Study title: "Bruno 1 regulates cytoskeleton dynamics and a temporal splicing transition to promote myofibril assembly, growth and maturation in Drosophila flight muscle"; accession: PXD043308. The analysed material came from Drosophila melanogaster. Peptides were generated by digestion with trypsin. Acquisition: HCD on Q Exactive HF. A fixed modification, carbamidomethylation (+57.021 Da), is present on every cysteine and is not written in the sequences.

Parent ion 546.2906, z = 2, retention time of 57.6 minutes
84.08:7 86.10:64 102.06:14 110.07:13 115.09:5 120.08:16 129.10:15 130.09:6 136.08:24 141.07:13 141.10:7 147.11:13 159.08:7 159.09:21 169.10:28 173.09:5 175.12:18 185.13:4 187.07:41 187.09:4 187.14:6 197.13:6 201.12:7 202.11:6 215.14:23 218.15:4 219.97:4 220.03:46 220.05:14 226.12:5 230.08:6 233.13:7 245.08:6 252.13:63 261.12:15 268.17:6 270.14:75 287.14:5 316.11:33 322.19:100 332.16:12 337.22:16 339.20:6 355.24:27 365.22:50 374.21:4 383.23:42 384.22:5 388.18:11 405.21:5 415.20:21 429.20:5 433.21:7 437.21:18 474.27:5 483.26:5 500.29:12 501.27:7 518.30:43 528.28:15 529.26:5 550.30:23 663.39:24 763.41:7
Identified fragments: y1 = 175.12 | y2 = 322.19 | y3 = 437.21 | y4 = 550.30 | y5 = 663.39 | b2 = 187.07 | b3 = 316.11 | b4 = 429.20 | a2 = 159.08 | imm(L/I) = 86.10 | imm(E) = 102.06 | imm(F) = 120.08
Match: ADEILLN(+0.98)FR
ID confidence: 0.99
Close rivals: -
Molecular formula: C49H78N12O16 | Calculated mass: 1090.5659 Da | Mass error: +0.7 ppm | Explained intensity: 32% | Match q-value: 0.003 | Source protein: Paramyosin, short form (Prm, P35416) | Measured neutral mass: 1090.567 Da | Residues whose order the peaks leave open: A1-D2